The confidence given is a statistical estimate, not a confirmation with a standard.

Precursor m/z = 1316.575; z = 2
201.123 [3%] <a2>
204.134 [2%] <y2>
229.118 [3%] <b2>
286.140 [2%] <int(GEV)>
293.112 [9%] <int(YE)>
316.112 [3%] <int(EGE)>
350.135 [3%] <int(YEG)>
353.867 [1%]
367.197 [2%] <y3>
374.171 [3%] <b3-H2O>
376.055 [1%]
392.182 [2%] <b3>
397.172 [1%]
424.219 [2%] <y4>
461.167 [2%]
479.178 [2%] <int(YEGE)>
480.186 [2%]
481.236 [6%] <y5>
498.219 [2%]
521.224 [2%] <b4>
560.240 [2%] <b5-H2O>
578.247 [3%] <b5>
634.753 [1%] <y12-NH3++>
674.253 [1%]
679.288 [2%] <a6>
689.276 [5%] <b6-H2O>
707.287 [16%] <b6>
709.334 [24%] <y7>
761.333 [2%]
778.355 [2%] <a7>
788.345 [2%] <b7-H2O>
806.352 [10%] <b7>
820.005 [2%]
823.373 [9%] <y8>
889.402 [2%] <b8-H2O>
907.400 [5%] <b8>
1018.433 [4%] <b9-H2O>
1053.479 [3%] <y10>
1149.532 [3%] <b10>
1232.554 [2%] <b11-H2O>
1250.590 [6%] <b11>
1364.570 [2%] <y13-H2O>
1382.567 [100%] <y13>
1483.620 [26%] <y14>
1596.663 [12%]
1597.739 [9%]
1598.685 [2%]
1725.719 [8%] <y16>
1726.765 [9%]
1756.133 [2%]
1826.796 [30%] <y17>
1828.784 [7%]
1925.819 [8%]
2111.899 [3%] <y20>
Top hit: EVYEGEVTELTPCETENPMGGYGK (almost certain, 99%)
Modified residues: none | Molecular formula: C112H170N26O43S2 | Matched intensity: 83% | Cleavages seen: 16 of 23 | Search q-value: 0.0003 | Protein match: RuvB-like 1 (RUVBL1, Q9Y265) | Taxon: Homo sapiens

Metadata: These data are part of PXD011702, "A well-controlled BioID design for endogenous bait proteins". Source species: Homo sapiens. HCT116 cells, doxorubicin 1 µM and biotin 50 µM for 24 h, RIPA lysis, streptavidin bead enrichment of biotinylated proteins, on-bead trypsin digestion, label-free LC-MS/MS on Q Exactive (HCD). Sample conditions: strain: HCT116; material: cells; treatment: doxorubicin and biotin; dose: doxorubicin 1 µM; biotin 50 µM; time: 24 h; medium: McCoy's 5A with dialyzed FBS; extract: streptavidin enrichment of biotinylated proteins. Cleavage enzyme: trypsin. Acquisition instrument: Q Exactive. Processing: isotope clusters collapsed and converted to charge 1; other peaks left as measured.